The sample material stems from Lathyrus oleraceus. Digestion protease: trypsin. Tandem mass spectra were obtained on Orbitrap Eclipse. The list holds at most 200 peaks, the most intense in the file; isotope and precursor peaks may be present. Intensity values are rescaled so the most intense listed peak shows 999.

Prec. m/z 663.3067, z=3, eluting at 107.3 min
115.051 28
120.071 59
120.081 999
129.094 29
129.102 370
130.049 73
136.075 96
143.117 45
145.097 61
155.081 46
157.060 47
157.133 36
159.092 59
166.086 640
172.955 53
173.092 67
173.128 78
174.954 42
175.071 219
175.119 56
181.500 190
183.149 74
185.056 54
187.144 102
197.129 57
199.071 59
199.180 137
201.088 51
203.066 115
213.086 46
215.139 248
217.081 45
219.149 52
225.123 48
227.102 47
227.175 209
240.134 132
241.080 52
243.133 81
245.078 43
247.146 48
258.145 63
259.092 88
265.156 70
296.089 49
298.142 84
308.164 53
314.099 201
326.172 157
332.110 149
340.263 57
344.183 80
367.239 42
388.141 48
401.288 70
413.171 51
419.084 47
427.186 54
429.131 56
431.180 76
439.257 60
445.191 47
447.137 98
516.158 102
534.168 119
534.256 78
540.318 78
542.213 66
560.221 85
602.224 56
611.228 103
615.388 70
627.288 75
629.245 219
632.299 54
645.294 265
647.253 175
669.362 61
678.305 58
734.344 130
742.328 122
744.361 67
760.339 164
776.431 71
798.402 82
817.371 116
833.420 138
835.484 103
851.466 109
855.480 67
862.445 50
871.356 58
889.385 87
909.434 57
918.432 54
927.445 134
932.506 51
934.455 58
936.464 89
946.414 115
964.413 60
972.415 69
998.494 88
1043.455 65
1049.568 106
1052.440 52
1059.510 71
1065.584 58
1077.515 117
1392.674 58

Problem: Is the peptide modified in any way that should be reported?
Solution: No.

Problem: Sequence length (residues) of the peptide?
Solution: It contains 17 residues.

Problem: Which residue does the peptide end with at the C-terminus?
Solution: Phenylalanine [F].

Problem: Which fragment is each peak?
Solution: 166.09 y1, 265.16 y2, 540.32 y4, 669.36 y5, 798.40 y6, 927.45 y7, 998.49 y8, 203.07 b2, 332.11 b3, 447.14 b4, 534.17 b5, 647.25 b6, 760.34 b7, 889.39 b8, 247.15 y2-H2O, 909.43 y7-H2O, 185.06 b2-H2O, 314.10 b3-H2O, 429.13 b4-H2O, 516.16 b5-H2O, 629.25 b6-H2O, 742.33 b7-H2O, 972.42 b9-H2O, 1043.46 b10-H2O, 175.07 a2, 145.10 int TA-CO, 155.08 int TA-H2O, 173.09 int TA, 199.07 int SE-H2O, 199.18 int LL-CO, 201.09 int AE, 215.14 int LE-CO, 217.08 int SE, 225.12 int LE-H2O, 227.18 int LL, 240.13 int EK-H2O, 241.08 int EE-H2O, 243.13 int LE, 245.08 int ED, 258.15 int EK, 259.09 int EE, 326.17 int LET-H2O, 344.18 int LET, 431.18 int ETAE, 445.19 int EDSL, 534.26 int EEKF, 120.08 immonium F

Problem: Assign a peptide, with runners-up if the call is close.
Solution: DSEDSLLETAEEEKFVF, 0.99

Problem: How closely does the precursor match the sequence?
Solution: Expected m/z 663.3055; deviation +1.8 ppm.

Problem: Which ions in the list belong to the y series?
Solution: y1, y2, y4, y5, y6, y7 and y8.

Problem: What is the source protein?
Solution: Protein TIC110, chloroplastic (TIC110, O24303, Pisum sativum), residues 980 to 996 (not unique: other genes encoding it, 1).